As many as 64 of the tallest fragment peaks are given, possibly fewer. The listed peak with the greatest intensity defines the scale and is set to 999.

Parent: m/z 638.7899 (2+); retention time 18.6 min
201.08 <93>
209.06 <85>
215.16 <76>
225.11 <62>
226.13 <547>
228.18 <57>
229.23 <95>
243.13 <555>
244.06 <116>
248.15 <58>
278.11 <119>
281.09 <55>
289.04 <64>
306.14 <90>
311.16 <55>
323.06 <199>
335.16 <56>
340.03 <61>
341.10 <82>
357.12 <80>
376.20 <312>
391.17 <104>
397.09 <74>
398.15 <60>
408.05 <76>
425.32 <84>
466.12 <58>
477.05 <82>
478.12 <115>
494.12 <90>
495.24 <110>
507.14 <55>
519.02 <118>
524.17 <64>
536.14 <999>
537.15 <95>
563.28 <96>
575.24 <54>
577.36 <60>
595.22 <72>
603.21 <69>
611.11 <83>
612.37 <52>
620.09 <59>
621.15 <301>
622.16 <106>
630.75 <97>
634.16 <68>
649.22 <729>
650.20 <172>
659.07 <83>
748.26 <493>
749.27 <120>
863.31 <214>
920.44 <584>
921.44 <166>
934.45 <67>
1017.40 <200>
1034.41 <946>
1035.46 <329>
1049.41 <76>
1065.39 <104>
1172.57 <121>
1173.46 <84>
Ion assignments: 215.16 a2; 225.11 b2-H2O; 243.13 b2; 289.04 y2; 340.03 b3-NH3; 357.12 b3; 376.20 y3; 397.09 b4-NH3; 536.14 y4; 537.15 y4 isotope; 611.11 b6-NH3; 649.22 y5; 650.20 y5 isotope; 748.26 y6; 749.27 y6 isotope; 863.31 y7; 920.44 y8; 921.44 y8 isotope; 1017.40 y9-NH3; 1034.41 y9; 1035.46 y9 isotope
Candidate peptides:
#1 NQNGDVIC(cam)SNR (0.99)
Modifications: carbamidomethylation on C8 | Mass error: +2.1 ppm | Intensity explained: 60% | Bonds covered: 8 of 10 | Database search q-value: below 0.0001 | Protein: Polyketide biosynthesis protein PksE (pksE, O34787) | Protein's organism: Bacillus subtilis | Precursor neutral mass: 1275.565 Da

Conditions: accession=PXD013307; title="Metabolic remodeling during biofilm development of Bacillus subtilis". Sample organism: Bacillus subtilis subsp. subtilis NCIB 3610 = ATCC 6051 = DSM 10. For digestion, trypsin was used. The experiment used HCD for fragmentation. Fragments were measured at unit resolution, so match them within 0.5 m/z.